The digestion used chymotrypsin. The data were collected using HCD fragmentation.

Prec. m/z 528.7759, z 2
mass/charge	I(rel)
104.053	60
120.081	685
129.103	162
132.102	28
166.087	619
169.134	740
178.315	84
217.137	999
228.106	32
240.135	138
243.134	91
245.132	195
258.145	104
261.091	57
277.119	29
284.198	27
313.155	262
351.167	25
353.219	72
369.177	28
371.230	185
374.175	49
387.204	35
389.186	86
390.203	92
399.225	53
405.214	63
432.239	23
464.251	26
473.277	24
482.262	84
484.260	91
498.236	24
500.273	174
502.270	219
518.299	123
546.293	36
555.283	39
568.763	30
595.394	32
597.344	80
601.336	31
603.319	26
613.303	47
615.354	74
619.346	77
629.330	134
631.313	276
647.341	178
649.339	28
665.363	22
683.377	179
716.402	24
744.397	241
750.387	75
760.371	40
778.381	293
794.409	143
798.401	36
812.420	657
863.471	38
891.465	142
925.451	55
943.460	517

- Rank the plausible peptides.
  IMEKLEFF
Confidence: near certain
Could also be: none found

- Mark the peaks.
  - imm M, 104.053
- imm F, 120.081
- y1, 166.087
- a2, 217.137
- internal-EK-H2O, 240.135
- internal-LE, 243.134
- b2, 245.132
- internal-EK, 258.145
- internal-ME, 261.091
- internal-EF, 277.119
- y2, 313.155
- internal-EKL-H2O, 353.219
- internal-EKL, 371.230
- b3, 374.175
- internal-MEK, 389.186
- internal-LEF, 390.203
- b4-H2O, 484.260
- internal-EKLE, 500.273
- b4, 502.270
- internal-KLEF, 518.299
- y4, 555.283
- b5-H2O, 597.344
- b5, 615.354
- y5-H2O, 665.363
- y5, 683.377
- a6, 716.402
- b6, 744.397
- y6-H2O, 794.409
- y6, 812.420
- a7, 863.471
- b7, 891.465
- y7-H2O, 925.451
- y7, 943.460

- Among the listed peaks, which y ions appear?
  y1, y2, y4, y5, y6 and y7.

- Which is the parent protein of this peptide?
  Plasma protease C1 inhibitor (SERPING1, P05155), residues 412 to 419.